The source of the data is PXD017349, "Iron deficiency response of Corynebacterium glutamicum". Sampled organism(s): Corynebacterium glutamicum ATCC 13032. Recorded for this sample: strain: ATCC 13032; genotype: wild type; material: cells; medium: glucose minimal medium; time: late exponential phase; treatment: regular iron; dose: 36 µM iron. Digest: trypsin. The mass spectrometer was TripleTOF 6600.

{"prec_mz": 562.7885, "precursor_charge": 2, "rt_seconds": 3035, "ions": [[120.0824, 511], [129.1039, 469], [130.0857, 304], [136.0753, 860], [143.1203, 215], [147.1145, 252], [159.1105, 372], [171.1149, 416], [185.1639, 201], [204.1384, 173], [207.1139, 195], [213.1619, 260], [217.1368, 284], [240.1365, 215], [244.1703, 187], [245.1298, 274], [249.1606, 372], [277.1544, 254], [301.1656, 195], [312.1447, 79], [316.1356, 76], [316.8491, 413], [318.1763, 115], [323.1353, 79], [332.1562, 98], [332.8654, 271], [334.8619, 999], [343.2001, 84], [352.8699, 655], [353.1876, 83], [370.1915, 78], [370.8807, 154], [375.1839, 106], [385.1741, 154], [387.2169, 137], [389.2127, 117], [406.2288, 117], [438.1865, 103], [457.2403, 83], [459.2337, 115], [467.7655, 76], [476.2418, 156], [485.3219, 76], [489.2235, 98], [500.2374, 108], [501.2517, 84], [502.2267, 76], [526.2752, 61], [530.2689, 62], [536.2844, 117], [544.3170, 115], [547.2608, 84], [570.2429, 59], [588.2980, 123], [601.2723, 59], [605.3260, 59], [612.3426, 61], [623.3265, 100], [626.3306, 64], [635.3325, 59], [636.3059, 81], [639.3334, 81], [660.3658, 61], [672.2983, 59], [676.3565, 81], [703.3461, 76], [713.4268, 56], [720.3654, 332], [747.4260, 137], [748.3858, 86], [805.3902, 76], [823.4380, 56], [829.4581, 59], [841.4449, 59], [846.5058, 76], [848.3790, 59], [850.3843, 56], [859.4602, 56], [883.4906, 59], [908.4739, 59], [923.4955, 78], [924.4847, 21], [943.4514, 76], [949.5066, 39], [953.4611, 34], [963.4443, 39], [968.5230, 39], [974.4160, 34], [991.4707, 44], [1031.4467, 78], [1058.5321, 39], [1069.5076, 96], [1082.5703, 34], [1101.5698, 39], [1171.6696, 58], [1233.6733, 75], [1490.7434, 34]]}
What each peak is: 120.0824 -> imm. F, 171.1149 -> b2, 720.3654 -> y7, 130.0857 -> y1-NH3, 147.1145 -> y1, 143.1203 -> a2, 240.1365 -> b3-H2O, 476.2418 -> y5, 389.2127 -> y4, 318.1763 -> y3, 623.3265 -> y6, 703.3461 -> y7-NH3
Call: VASFPFSANGK
Posterior probability: 0.99
Theoretical neutral mass: 1123.5662 Da | Matched intensity: 20% | Cleavages seen: 7 of 10 | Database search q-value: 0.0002 | From protein: Dihydrolipoyl dehydrogenase (lpd, Q8NTE1) | Position in protein: 379-389 | Residues the ladder does not order: V1-A2, S3-F4, N9-G10